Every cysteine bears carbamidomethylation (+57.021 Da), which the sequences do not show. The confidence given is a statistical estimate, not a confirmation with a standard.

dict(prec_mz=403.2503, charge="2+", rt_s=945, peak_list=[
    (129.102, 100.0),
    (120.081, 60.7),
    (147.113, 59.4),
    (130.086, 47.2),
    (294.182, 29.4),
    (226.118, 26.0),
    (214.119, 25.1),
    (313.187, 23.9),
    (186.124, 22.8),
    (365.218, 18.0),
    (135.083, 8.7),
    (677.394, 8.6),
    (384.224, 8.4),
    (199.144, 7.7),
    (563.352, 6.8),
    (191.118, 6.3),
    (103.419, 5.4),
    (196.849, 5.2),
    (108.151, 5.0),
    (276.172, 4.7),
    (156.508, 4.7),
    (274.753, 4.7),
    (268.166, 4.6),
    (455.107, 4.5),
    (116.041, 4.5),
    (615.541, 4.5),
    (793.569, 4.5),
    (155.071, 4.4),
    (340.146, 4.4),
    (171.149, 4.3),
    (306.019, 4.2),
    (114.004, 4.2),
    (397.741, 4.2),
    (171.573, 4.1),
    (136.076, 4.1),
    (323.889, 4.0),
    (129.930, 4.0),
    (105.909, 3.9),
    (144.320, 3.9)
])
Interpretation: KNVVAFK
Match confidence: 0.99
Mods: none | Molecular formula: C38H64N10O9 | Precursor error: +0.3 ppm | Matched intensity: 81% | Cleavages seen: 5 of 6 | Protein: Mucin-2 (Muc2, Q80Z19) | Species: Mus musculus | Precursor neutral mass: 804.486 Da | Residues whose order the peaks leave open: none
Ions assigned:
y1	147.113
y2	294.182
y3	365.218
y5	563.352
y6	677.394
y1-H2O	129.102
y1-NH3	130.086
y2-H2O	276.172
b2-NH3	226.118
internal-VV-CO	171.149
internal-NV-CO	186.124
internal-VV	199.144
internal-NV	214.119
internal-NVV	313.187
internal-NVVA	384.224
imm F	120.081

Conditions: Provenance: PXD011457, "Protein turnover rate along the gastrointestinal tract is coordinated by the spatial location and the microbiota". Material from Mus musculus was analysed. Sample conditions: fraction: SAX fraction pH 11. Protein digestion was performed with trypsin. The fragmentation method was HCD.